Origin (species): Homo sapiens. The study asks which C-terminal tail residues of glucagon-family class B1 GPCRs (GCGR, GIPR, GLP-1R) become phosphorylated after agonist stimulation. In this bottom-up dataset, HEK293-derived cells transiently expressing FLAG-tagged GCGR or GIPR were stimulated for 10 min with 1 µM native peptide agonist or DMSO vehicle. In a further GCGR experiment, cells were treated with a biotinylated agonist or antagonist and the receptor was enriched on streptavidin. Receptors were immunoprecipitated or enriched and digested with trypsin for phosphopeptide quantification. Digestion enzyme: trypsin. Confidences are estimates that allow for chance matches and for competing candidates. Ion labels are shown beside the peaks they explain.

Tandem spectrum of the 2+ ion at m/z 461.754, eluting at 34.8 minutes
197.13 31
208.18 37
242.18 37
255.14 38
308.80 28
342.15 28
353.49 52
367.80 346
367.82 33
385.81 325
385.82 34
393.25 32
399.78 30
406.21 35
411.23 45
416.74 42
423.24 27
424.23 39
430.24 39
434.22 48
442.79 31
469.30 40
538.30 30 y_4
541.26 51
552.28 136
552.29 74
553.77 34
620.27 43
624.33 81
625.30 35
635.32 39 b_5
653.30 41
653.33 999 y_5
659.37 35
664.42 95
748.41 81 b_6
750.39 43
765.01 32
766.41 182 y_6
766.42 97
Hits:
#1 RIDSYLR (0.45)
#2 RLDSYLR (0.45)
The I/L forms fit the peaks equally well.